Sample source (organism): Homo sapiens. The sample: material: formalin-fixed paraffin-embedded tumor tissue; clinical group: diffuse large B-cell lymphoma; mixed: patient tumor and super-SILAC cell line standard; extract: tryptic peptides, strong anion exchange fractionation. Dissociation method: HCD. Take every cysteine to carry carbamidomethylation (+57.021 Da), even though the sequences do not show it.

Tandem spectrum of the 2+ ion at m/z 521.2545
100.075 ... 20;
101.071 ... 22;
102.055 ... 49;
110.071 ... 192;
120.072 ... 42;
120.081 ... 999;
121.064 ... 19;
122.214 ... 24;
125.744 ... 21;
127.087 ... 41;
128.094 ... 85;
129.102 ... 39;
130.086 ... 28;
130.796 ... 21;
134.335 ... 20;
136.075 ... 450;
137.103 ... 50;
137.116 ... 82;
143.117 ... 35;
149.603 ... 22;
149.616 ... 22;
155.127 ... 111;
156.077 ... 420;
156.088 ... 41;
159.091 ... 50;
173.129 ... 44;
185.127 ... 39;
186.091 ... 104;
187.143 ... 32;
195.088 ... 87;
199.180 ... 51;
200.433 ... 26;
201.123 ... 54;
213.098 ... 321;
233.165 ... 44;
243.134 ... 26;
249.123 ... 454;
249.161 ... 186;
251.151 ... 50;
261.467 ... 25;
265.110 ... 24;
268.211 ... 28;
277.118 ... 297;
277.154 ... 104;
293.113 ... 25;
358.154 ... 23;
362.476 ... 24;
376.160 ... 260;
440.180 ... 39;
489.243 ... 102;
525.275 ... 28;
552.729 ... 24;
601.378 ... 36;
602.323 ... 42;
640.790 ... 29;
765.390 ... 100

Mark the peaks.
[(156.077, "y1 +H"), (213.098, "y2 +G"), (376.160, "y3 +Y"), (489.243, "y4 +L"), (602.323, "y5 +L"), (765.390, "y6 +Y"), (277.118, "b2 +FE"), (440.180, "b3 +Y"), (195.088, "y2-H2O"), (249.123, "a2"), (249.161, "internal-YL-CO"), (277.154, "internal-YL"), (293.113, "internal-EY"), (102.055, "immonium E"), (110.071, "immonium H"), (120.081, "immonium F"), (136.075, "immonium Y")]

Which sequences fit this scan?
FEYLLYGH [confident, 99%]

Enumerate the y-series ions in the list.
y1, y2, y3, y4, y5 and y6.

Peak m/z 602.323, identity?
Peak m/z 602.323 -> y5: the last 5 residues (LLYGH), charge 1+.

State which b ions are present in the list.
b2 and b3.